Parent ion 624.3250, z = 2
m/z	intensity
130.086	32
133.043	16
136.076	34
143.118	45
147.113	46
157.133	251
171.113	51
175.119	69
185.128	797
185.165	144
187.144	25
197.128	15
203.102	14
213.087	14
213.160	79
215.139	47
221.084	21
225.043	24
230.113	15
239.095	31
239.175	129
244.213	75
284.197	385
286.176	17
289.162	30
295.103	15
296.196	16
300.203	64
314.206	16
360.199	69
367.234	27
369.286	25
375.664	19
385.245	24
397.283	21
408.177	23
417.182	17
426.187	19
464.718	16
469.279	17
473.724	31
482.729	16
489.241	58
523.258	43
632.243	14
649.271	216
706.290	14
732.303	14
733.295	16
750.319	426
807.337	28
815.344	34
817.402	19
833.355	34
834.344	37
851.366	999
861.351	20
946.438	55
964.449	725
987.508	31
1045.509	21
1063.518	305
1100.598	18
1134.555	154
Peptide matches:
#1 IAVLTTC[+57.0215]EANR - 99%
Mods: carbamidomethylation on C7; Formula: C51H90N16O18S; Precursor error: +1.2 ppm; Share of listed intensity explained: 88%; Bonds covered: 10 of 10; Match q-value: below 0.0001; Precursor neutral mass: 1246.635 Da; Order taken from the database: none
Ions assigned: 175.119 y1 +R | 289.162 y2 +N | 360.199 y3 +A | 489.241 y4 +E | 649.271 y5 +C[+57.0215] | 750.319 y6 +T | 375.664 y6^2 | 851.366 y7 +T | 426.187 y7^2 | 964.449 y8 +L | 482.729 y8^2 | 1063.518 y9 +V | 1134.555 y10 +A | 185.128 b2 +IA | 284.197 b3 +V | 397.283 b4 +L | 632.243 y5-NH3 | 732.303 y6-H2O | 733.295 y6-NH3 | 833.355 y7-H2O | 834.344 y7-NH3 | 417.182 y7-H2O^2 | 946.438 y8-H2O | 473.724 y8-H2O^2 | 1045.509 y9-H2O | 523.258 y9-H2O^2 | 157.133 a2 | 369.286 a4 | 143.118 int AV-CO | 171.113 int AV | 185.165 int VL-CO | 187.144 int LT-CO | 197.128 int LT-H2O | 203.102 int TT | 213.160 int VL | 215.139 int LT | 296.196 int VLT-H2O | 314.206 int VLT | 385.245 int AVLT | 133.043 C(cam) immonium

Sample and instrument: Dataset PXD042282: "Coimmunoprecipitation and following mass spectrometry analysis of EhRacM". The sample was prepared from Entamoeba histolytica HM-1:IMSS. Sample conditions: strain: HM-1:IMSS; material: trophozoites; genotype: empty vector (pEhEx-HA mock); treatment: DSP crosslinking; medium: BIS medium; extract: anti-HA co-immunoprecipitation eluate. The peptides result from digestion with trypsin. Measurements were performed with Orbitrap Fusion Lumos as the instrument.